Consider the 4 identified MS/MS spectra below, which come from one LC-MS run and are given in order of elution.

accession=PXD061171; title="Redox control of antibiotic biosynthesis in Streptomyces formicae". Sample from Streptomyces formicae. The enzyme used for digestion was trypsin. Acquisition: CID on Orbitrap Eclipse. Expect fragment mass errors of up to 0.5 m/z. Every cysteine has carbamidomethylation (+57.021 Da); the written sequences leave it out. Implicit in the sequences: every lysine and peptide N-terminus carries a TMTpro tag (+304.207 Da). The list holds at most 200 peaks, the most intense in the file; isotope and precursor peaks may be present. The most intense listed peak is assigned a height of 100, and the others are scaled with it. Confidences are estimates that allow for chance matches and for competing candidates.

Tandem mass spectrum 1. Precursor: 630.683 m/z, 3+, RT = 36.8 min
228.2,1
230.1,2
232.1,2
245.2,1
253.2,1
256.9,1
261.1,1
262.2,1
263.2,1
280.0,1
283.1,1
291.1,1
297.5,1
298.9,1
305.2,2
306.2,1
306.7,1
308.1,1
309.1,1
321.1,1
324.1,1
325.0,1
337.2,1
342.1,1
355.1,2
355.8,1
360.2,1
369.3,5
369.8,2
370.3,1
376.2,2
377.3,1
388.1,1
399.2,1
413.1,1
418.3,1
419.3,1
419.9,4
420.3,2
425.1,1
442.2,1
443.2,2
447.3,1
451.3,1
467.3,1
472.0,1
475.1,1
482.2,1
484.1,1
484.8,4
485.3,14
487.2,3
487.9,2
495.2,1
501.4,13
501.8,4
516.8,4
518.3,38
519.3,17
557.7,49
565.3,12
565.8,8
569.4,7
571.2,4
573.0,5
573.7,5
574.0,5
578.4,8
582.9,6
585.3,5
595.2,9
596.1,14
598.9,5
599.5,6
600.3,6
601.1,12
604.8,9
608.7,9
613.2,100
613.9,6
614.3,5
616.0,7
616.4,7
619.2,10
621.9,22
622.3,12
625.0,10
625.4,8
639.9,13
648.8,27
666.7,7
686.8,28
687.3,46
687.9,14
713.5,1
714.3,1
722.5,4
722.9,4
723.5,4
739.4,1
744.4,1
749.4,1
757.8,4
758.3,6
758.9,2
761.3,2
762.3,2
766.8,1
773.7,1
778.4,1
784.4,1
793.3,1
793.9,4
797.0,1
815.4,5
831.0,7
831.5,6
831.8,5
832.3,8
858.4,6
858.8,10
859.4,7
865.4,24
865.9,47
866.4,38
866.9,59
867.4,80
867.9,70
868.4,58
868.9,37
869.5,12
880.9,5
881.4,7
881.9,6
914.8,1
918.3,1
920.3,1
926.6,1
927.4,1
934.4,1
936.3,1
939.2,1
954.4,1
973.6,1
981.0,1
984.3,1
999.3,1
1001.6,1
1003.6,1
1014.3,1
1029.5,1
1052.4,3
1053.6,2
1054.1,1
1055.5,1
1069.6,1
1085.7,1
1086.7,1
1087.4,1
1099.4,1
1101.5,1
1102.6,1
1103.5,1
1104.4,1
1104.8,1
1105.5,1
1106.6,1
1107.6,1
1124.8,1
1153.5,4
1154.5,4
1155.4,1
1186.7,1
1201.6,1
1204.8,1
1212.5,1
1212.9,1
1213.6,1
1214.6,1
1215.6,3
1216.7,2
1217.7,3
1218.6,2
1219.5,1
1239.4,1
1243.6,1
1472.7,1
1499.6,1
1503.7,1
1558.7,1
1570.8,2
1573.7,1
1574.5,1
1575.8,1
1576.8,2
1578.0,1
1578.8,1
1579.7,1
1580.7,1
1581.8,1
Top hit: KTYQQDAANSR (prob. 90%)
PTMs: only the fixed ones | Bonds covered: 8 of 10 | Source protein: Delta-aminolevulinic acid dehydratase (KY5_4543, A0A291QCY3)
Peaks accounted for:
mz,ion
369.3,b1^2
419.9,b2^2
501.4,b3^2
518.3,y5
519.3,y5 iso1
565.3,b4^2
625.0,prec-18^3
687.3,b6^2
722.5,b7^2
757.8,b8^2
761.3,y7
858.8,b10^2
1052.4,y9
1053.6,y9 iso1
1153.5,y10
1154.5,y10 iso1

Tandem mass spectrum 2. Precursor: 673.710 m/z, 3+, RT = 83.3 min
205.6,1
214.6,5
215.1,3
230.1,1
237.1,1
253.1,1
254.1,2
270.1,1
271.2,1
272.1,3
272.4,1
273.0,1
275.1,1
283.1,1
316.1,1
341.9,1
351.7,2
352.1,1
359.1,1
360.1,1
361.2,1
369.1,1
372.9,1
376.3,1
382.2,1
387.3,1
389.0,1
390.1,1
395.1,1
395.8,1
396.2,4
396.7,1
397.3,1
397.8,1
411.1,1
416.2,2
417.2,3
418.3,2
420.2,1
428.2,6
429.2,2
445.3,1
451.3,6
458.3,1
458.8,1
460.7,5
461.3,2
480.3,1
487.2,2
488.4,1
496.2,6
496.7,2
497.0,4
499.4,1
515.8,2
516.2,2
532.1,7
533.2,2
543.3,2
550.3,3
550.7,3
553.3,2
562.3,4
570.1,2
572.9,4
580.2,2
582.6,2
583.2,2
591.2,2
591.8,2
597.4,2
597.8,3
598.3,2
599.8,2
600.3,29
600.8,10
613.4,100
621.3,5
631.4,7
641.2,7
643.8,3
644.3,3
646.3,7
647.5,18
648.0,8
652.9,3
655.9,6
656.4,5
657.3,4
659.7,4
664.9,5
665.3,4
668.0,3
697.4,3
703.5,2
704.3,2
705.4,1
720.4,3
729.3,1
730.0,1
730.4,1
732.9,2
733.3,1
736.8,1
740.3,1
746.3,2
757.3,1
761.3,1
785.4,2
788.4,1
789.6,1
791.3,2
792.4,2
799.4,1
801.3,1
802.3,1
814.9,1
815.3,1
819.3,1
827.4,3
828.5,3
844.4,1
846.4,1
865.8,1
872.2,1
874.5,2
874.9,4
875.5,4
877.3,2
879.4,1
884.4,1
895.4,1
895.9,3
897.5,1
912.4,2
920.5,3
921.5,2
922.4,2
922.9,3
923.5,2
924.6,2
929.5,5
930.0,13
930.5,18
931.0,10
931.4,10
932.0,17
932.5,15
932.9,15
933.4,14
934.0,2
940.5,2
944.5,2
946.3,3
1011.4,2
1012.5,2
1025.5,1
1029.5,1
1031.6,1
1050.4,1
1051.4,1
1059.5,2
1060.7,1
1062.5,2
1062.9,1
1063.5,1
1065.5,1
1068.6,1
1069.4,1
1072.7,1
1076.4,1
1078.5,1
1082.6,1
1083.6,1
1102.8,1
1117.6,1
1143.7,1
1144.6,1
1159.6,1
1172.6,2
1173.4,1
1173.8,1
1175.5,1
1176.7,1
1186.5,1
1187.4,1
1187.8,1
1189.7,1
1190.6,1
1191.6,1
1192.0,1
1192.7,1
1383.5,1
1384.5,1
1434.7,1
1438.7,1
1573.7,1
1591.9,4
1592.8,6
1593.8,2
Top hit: SGISAAEAALSTLDRPR (prob. 90%)
PTMs: only the fixed ones | Bonds covered: 9 of 16 | Source protein: Phytoene desaturase, pro-zeta-carotene producing (KY5_7135, A0A291QL15)
Peaks accounted for:
mz,ion
428.2,y3
429.2,y3 iso1
496.2,b8^2
550.3,y10^2
562.3,b3
631.4,b4-18
656.4,y5
720.4,b5
827.4,y7-17
874.5,b15^2
920.5,b7
921.5,b7 iso1
922.9,b16^2
1062.5,b9
1591.9,b14

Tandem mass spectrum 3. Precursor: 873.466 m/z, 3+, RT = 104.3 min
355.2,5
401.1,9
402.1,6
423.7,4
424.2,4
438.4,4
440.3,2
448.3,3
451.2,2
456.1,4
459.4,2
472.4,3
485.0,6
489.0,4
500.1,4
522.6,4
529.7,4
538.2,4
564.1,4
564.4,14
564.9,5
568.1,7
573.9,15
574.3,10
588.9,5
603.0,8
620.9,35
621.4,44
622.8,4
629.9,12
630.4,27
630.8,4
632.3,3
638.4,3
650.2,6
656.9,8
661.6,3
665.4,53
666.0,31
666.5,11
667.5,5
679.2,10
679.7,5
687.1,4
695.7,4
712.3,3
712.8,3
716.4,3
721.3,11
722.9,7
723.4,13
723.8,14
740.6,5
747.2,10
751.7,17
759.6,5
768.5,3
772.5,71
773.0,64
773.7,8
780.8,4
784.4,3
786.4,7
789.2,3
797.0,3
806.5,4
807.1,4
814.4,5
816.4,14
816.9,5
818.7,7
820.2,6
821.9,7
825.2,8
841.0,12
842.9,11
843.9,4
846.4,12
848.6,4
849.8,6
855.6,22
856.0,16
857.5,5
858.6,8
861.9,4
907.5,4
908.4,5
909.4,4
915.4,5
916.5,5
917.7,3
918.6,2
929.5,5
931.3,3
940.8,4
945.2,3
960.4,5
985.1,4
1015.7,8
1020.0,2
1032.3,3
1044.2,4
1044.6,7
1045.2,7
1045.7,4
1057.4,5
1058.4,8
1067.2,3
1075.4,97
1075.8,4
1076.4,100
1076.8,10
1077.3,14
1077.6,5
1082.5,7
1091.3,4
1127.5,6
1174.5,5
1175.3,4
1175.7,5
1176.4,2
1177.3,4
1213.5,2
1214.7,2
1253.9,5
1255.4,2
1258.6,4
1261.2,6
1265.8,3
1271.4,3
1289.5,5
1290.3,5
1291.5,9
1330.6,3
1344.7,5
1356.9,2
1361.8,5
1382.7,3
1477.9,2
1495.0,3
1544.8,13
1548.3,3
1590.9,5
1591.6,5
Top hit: LLDTVVVTLADVPAGESDDGTAR (prob. 90%)
PTMs: only the fixed ones | Bonds covered: 7 of 22 | Source protein: Lipoprotein (KY5_4182c, A0A291QBM2)
Peaks accounted for:
mz,ion
629.9,b9^2
665.4,b10^2
721.3,y7
723.4,b11^2
747.2,b4
772.5,b12^2
846.4,b5
1075.4,y11
1174.5,y12
1175.3,y12 iso1
1289.5,y13
1290.3,y13 iso1

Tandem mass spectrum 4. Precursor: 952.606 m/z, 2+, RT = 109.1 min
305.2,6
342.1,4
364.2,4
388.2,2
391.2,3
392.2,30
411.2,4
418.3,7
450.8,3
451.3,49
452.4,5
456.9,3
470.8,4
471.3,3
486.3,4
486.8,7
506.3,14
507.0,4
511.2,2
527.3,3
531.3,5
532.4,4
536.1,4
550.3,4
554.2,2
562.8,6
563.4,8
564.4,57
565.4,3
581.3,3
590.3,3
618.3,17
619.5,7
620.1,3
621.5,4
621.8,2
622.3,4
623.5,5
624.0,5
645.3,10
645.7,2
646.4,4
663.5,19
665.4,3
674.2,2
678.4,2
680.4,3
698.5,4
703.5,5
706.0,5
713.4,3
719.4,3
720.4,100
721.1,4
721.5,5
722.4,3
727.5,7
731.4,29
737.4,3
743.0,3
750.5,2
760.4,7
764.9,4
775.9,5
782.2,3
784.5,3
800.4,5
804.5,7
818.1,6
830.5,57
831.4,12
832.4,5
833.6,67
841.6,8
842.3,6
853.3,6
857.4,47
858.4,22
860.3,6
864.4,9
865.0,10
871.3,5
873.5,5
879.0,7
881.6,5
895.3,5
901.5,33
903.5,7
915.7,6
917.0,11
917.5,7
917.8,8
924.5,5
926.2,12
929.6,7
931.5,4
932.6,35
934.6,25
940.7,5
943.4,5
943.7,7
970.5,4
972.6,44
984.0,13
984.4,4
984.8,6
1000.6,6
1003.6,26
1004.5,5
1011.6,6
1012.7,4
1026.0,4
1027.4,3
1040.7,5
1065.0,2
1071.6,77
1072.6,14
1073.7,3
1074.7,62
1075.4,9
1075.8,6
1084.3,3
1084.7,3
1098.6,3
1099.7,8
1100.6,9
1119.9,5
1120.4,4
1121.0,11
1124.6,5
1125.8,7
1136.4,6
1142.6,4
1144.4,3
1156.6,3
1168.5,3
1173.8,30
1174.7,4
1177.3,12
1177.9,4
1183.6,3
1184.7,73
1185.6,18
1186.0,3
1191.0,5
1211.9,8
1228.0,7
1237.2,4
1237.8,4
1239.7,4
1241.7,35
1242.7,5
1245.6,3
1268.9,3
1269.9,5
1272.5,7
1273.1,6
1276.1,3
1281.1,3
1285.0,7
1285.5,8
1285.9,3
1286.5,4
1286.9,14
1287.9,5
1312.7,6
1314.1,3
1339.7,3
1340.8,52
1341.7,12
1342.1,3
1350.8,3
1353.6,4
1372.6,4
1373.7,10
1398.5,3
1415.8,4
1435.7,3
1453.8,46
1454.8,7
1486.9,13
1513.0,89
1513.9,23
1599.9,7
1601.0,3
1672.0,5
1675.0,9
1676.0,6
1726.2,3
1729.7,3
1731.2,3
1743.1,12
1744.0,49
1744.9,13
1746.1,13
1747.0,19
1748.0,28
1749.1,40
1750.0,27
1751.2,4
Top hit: SPELVAAVLGVLK (prob. 99%)
PTMs: only the fixed ones | Bonds covered: 12 of 12 | Source protein: Siderophore biosynthesis non-ribosomal peptide synthetase modules, Bacillibactin synthetase component F (KY5_0303c, A0A291Q0R2)
Peaks accounted for:
mz,ion
364.2,a1
392.2,b1
451.3,y1
452.4,y1 iso1
471.3,b2-18
564.4,y2
565.4,y2 iso1
590.3,a3
618.3,b3
619.5,b3 iso1
645.3,y3-18
663.5,y3
713.4,b4-18
720.4,y4
731.4,b4
830.5,b5
831.4,b5 iso1
833.6,y5
901.5,b6
932.6,y6
972.6,b7
1003.6,y7
1004.5,y7 iso1
1071.6,b8
1072.6,b8 iso1
1074.7,y8
1173.8,y9
1174.7,y9 iso1
1184.7,b9
1185.6,b9 iso1
1241.7,b10
1242.7,b10 iso1
1286.9,y10
1287.9,y10 iso1
1340.8,b11
1341.7,b11 iso1
1415.8,y11
1453.8,b12
1454.8,b12 iso1
1513.0,y12
1513.9,y12 iso1